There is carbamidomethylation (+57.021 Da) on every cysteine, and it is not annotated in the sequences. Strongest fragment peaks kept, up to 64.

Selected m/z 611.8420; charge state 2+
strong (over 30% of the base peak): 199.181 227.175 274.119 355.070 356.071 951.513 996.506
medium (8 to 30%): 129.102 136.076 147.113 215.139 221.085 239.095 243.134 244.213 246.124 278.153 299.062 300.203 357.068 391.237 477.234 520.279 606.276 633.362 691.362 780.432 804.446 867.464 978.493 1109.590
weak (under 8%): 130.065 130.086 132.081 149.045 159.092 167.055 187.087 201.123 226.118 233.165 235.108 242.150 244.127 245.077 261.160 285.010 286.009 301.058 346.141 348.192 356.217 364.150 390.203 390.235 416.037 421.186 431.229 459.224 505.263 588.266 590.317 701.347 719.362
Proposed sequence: LLESFLEIMK
Confidence in the match: 0.99
Also possible: none
Formula: C57H95N11O16S; Precursor error: +1.3 ppm; Bond coverage: 9 of 9; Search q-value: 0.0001; Protein match: HEAT repeat domain containing protein (EHI_069480, C4LWN6); Species: Entamoeba histolytica; Order taken from the database: none
Annotation: 147.113 y1 | 278.153 y2 | 391.237 y3 | 520.279 y4 | 633.362 y5 | 780.432 y6 | 867.464 y7 | 996.506 y8 | 1109.590 y9 | 227.175 b2 | 356.217 b3 | 590.317 b5 | 129.102 y1-H2O | 130.086 y1-NH3 | 978.493 y8-H2O | 199.181 a2 | 346.141 ESF-H2O internal | 348.192 SFL internal | 364.150 ESF internal | 390.203 FLE internal | 477.234 LESF internal

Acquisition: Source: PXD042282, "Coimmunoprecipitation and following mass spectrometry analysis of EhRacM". Origin (species): Entamoeba histolytica HM-1:IMSS. Recorded for this sample: strain: HM-1:IMSS; material: trophozoites; genotype: empty vector (pEhEx-HA mock); treatment: DSP crosslinking; medium: BIS medium; extract: anti-HA co-immunoprecipitation eluate. Proteolysis: trypsin. MS used: Orbitrap Fusion Lumos.